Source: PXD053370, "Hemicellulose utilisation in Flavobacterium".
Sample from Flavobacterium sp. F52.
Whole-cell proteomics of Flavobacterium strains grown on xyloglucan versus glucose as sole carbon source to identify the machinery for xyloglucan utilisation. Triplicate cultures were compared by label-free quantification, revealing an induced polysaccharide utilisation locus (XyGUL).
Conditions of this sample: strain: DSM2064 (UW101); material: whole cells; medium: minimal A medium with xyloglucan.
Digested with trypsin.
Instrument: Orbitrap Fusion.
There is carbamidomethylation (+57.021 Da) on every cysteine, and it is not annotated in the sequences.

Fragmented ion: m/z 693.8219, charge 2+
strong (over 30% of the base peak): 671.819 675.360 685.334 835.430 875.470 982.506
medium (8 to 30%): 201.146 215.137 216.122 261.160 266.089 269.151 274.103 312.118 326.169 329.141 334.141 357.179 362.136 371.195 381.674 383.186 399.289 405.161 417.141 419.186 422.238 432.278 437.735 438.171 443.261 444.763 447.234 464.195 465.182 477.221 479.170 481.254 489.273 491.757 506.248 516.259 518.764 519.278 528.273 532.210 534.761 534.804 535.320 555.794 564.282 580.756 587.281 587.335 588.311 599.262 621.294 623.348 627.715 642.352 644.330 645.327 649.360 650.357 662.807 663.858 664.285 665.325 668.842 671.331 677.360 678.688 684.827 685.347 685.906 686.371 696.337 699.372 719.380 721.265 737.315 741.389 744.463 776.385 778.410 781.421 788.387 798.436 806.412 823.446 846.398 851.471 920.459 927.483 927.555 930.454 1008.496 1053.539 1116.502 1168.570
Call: MSDAFGQDIFQK (high, 99%)
Modified residues: none; Formula: C61H91N15O20S; Share of listed intensity explained: 20%; Bonds covered: 8 of 11; Residues the ladder does not order: M1-S2, F10-K12
Interpreted peaks: 422.24 [y3] | 535.32 [y4] | 650.36 [y5] | 778.41 [y6] | 835.43 [y7] | 982.51 [y8] | 491.76 [y8²⁺] | 1053.54 [y9] | 1168.57 [y10] | 518.76 [y9-NH3²⁺] | 684.83 [parent-H2O²⁺] | 685.33 [parent-H2O²⁺+i]